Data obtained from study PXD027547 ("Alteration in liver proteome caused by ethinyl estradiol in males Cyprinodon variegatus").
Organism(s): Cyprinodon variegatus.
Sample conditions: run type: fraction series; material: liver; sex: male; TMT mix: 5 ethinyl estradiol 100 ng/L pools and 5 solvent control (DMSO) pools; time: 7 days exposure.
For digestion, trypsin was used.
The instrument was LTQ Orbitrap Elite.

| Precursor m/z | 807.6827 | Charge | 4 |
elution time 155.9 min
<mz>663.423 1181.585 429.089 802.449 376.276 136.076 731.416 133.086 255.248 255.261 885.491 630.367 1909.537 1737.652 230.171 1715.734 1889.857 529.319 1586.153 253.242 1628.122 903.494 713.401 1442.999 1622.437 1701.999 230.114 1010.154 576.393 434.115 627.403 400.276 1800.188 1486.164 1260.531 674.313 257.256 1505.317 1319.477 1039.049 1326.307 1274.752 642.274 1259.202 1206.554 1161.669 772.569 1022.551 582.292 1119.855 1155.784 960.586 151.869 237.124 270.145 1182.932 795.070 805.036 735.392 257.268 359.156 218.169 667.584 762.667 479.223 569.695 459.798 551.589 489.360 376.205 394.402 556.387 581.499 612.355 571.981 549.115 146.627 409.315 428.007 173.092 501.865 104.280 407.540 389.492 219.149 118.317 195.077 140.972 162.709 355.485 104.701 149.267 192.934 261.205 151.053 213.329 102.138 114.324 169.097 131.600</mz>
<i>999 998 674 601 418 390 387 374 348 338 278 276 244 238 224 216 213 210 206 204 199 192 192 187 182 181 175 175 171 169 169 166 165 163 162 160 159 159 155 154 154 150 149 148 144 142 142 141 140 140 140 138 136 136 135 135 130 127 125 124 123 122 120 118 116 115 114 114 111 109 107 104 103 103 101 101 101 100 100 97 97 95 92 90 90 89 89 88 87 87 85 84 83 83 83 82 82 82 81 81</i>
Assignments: 136.08 = imm. Y, 230.17 = cleaved tag, 270.15 = int. PAT, 359.16 = int. TQE, 376.28 = y1, 400.28 = b2, 489.36 = y2, 529.32 = b3, 576.39 = y3, 612.36 = b4-H2O, 630.37 = b4, 663.42 = y4, 674.31 = int. PATQEF, 713.40 = b5-H2O, 731.42 = b5, 802.45 = b6, 885.49 = b7-H2O, 903.49 = b7, 960.59 = y7, 1161.67 = y9, 1181.59 = b9, 1274.75 = y10
Peptide: [+229.1629]-GLETTATYDPATQEFVLNSPTVSSIK[+229.1629]
Reliability: very strong
Runners-up: none found
Modified residues: a TMT 6/10/11-plex tag on the N-terminus and a TMT 6/10/11-plex tag on K26 | Elemental formula: C138[13C]8H233N31[15N]2O48 | Theoretical neutral mass: 3226.7015 Da | Precursor error: +0.1 ppm | Bonds covered: 14 of 25 | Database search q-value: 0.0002